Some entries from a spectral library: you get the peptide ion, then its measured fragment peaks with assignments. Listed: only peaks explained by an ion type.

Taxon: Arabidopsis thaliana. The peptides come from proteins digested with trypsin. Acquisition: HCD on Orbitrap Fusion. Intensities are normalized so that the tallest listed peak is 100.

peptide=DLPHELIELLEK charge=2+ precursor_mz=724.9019
102.0543   5 [immonium E]
129.1019   9 [y1-H2O]
130.0856   7 [y1-NH3]
147.1119   12 [y1]
201.1226   32 [a2]
207.1241   8 [int. PH-CO]
229.1170   5 [b2]
235.1183   36 [int. PH]
243.1336   8 [int. EL]
258.1443   13 [y2-H2O]
267.1075   4 [int. HE]
276.1548   15 [y2]
364.1616   8 [int. PHE]
389.2358   8 [y3]
463.2308   7 [b4]
477.2436   5 [int. LPHE]
502.3240   8 [y4]
562.3203   47 [y9++]
590.3295   8 [int. PHELI]
592.2675   11 [b5]
601.8403   12 [y10-H2O++]
610.8464   100 [y10++]
631.3662   10 [y5]
705.3552   7 [b6]
719.3690   9 [int. PHELIE]
744.4393   8 [y6]
818.4363   9 [b7]
857.5324   21 [y7]
947.4771   19 [b8]
986.5724   39 [y8]
1060.5588   14 [b9]
1123.6362   18 [y9]
1220.6816   11 [y10]
Confidence: firm, 99%

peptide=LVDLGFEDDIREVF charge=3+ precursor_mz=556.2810
102.0547   10 [immonium E]
120.0805   100 [immonium F]
166.0860   66 [y1]
177.1020   7 [int. GF-CO]
185.1646   47 [a2]
201.1233   20 [int. DL-CO]
205.0969   5 [int. GF]
213.1597   20 [b2]
229.1182   9 [int. DL]
265.1549   3 [y2]
277.1186   4 [int. FE]
286.1406   18 [int. DLG]
318.1815   5 [int. LGF]
328.1867   46 [b3]
385.2114   9 [int. VDLG]
413.2761   6 [a4]
433.2081   8 [int. DLGF]
441.2711   3 [b4]
498.2959   17 [b5]
514.2635   5 [int. DIRE]
533.2748   3 [y4-NH3]
550.2990   26 [y4]
617.3653   4 [a6]
645.3635   6 [b6]
663.3825   38 [y5]
778.4084   20 [y6]
893.4350   34 [y7]
1004.4651   13 [b9]
1022.4761   11 [y8]
1226.5659   5 [y10]
1402.6775   3 [b12]
Confidence: firm, 99%

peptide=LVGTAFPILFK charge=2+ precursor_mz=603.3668
86.0960   64 [immonium L/I]
120.0803   22 [immonium F]
147.1124   8 [y1]
185.1644   100 [a2]
213.1592   28 [b2]
294.1815   8 [y2]
324.2253   9 [int. PIL]
407.2684   18 [y3]
488.2917   9 [y9-H2O++]
617.4047   49 [y5]
764.4653   19 [y6]
835.5055   14 [y7]
975.5608   13 [y9-H2O]
993.5811   77 [y9]
Confidence: firm, 99%

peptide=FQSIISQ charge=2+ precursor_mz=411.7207
84.0441   45 [immonium Q-NH3]
86.0960   66 [immonium L/I]
101.0707   18 [immonium Q]
120.0805   77 [immonium F]
130.0495   86 [y1-NH3]
147.0761   94 [y1]
173.1283   16 [int. SI-CO]
183.1126   5 [int. SI-H2O]
201.1236   20 [int. SI]
216.0975   19 [y2-H2O]
217.0818   53 [y2-NH3]
234.1084   66 [y2]
259.1080   19 [b2-NH3]
276.1346   79 [b2]
314.2072   9 [int. SII]
329.1836   9 [y3-H2O]
345.1559   100 [b3-H2O]
363.1670   45 [b3]
458.2401   38 [b4-H2O]
476.2520   7 [b4]
Confidence: firm, 98%

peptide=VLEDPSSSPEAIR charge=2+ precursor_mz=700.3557
175.1184   5 [y1]
185.0910   3 [int. PS]
185.1639   46 [a2]
213.1589   25 [b2]
243.1330   3 [int. LE]
358.1604   8 [int. LED]
359.2381   3 [y3]
457.2278   6 [b4]
472.2433   22 [y9++]
529.7582   4 [y10++]
585.3344   13 [y5]
759.3951   10 [y7]
846.4279   14 [y8]
925.4694   4 [y9-H2O]
943.4812   100 [y9]
1058.5105   20 [y10]
1187.5498   18 [y11]
Confidence: firm, 99%

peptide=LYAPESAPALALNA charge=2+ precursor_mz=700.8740
136.0754   55 [immonium Y]
187.0705   76 [y2-NH3]
204.0978   100 [y2]
249.1597   85 [a2]
277.1548   84 [b2]
282.1820   54 [int. PAL]
348.1895   38 [b3]
353.2185   60 [int. APAL]
466.3025   25 [int. PALAL]
553.2617   27 [int. PESAPA]
669.3907   24 [y7]
732.3568   49 [b7]
900.4442   66 [b9]
1013.5369   29 [b10]
1084.5709   43 [b11]
Confidence: firm, 99%